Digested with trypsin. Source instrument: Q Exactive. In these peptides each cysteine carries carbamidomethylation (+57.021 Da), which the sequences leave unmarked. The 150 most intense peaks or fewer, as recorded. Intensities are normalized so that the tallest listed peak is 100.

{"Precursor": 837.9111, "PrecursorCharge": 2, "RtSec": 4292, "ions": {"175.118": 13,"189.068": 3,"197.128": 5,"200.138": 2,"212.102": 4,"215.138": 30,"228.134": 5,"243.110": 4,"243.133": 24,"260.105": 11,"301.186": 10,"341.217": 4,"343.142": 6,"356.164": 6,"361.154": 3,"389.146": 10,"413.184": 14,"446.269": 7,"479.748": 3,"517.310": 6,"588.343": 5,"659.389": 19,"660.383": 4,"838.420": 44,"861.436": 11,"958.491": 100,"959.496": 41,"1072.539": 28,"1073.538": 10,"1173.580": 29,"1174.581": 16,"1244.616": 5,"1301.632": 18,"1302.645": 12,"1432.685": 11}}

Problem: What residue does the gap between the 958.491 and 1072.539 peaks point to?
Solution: Gap of 114.048 observed, consistent with residue mass 114.043 for asparagine (N).

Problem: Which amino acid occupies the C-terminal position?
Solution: Arginine, written R.

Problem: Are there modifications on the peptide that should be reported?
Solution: No modification to report.

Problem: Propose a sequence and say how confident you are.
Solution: EIMGATNPSDAAAGTLR
Reliability: 99%

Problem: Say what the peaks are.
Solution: 175.118 (y1+) | 189.068 (MG internal) | 212.102 (NP internal) | 215.138 (a2+) | 243.133 (b2+) | 260.105 (MGA internal) | 356.164 (b3-H2O+) | 361.154 (MGAT internal) | 413.184 (b4-H2O+) | 446.269 (y4+) | 479.748 (y10++) | 517.310 (y5+) | 588.343 (y6+) | 861.436 (y9+) | 958.491 (y10+) | 959.496 (y10+ 13C) | 1072.539 (y11+) | 1073.538 (y11+ 13C) | 1173.580 (y12+) | 1174.581 (y12+ 13C) | 1244.616 (y13+) | 1301.632 (y14+) | 1302.645 (y14+ 13C) | 1432.685 (y15+)